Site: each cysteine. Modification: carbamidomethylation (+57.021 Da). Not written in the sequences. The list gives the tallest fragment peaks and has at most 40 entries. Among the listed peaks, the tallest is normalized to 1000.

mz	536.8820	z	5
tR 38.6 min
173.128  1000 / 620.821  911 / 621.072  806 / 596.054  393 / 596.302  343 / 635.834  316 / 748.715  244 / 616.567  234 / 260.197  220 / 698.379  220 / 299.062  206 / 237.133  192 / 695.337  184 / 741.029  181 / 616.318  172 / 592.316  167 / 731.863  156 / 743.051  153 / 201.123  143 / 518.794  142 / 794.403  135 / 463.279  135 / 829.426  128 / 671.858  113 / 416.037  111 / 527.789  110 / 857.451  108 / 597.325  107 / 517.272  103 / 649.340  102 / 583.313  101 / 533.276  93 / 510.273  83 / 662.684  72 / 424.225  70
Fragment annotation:
y2: 260.197
y5: 597.325
y6: 698.379
y8++: 463.279
y9++: 527.789
y10++: 592.316
y11++: 635.834
y11+++: 424.225
y15++: 829.426
y18+++: 662.684
y20+++: 748.715
b2: 201.123
b6: 695.337
b7: 794.403
b20+++: 741.029
y9-H2O++: 518.794
y10-H2O++: 583.313
a2: 173.128
precursor-H2O^5: 533.276
internal VH: 237.133
Shortlist:
* SIVHEEVTKTSQASEEVKTHAEIK (prob. 0.99)
Theoretical neutral mass: 2679.3715 Da
Precursor error: +0.8 ppm
Share of listed intensity explained: 50%
Bonds covered: 13 of 23
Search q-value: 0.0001
Protein match: Titin (Ttn, A2ASS6)
Residues: 34808-34831
Taxon: Mus musculus

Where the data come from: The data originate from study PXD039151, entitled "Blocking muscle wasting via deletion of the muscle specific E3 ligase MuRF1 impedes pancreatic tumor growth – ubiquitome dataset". Sample origin: Mus musculus. Sample details: material: tibialis anterior muscle (pooled); extract: diGly (K-ε-GG) ubiquitin remnant peptide enrichment. Digestion of the proteins employed trypsin. The measurements used Orbitrap Fusion Lumos as the mass spectrometer and HCD for fragmentation.